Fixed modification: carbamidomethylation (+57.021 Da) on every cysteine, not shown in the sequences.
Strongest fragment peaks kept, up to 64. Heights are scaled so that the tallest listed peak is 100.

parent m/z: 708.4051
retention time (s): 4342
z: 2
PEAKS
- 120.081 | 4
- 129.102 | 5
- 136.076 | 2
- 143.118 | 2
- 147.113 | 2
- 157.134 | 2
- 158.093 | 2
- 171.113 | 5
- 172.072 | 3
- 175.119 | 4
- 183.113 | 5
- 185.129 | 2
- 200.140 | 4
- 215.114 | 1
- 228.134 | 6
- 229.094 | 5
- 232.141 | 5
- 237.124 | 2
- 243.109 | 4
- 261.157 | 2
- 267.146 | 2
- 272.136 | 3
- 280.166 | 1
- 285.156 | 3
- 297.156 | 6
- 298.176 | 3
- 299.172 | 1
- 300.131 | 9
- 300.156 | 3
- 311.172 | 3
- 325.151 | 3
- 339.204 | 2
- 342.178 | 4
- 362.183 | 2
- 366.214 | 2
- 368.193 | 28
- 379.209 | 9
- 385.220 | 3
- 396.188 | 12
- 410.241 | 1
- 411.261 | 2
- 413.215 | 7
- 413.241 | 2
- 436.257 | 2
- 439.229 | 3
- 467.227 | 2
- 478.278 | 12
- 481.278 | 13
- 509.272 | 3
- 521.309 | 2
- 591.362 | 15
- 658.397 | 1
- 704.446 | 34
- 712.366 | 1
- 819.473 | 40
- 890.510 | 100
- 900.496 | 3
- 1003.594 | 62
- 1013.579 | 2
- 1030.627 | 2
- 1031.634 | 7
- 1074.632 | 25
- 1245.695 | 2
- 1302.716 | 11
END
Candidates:
* LGGNALADIIVFGR - 99%
Modifications: none
Molecular formula: C64H106N18O18
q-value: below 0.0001
Protein match: Urocanate reductase (FUT82_04145, A0A0B7GRK1)
Residues: 570-583
Measured neutral mass: 1414.796 Da
Order not fixed by the main ion series: none
Interpreted peaks: 890.510: y(8), 1003.594: y(9), 819.473: y(7), 704.446: y(6), 1074.632: y(10), 591.362: y(5), 396.188: b(5)-NH3, 478.278: y(4), 1302.716: y(13), 300.131: int GGNA, 379.209: y(3), 413.215: b(5), 228.134: b(3), 171.113: b(2), 229.094: int GGN, 232.141: y(2), 200.140: a(3), 175.119: y(1), 120.081: immonium F, 243.109: int GNA, 342.178: b(4), 325.151: b(4)-NH3, 385.220: a(5), 300.156: int LAD, 509.272: b(6)-NH3, 172.072: int GN, 413.241: int LADI, 158.093: y(1)-NH3, 362.183: y(3)-NH3, 1245.695: y(12), 157.134: int AL-CO, 143.118: a(2), 185.129: int AL, 215.114: y(2)-NH3, 410.241: y(7)++, 299.172: int NAL, 712.366: b(8)

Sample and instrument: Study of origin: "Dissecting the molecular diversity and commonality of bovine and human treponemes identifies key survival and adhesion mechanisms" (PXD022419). Sample conditions: organism: Treponema phagedenis; material: cell pellet. Digestion enzyme: trypsin. Measured on Q Exactive.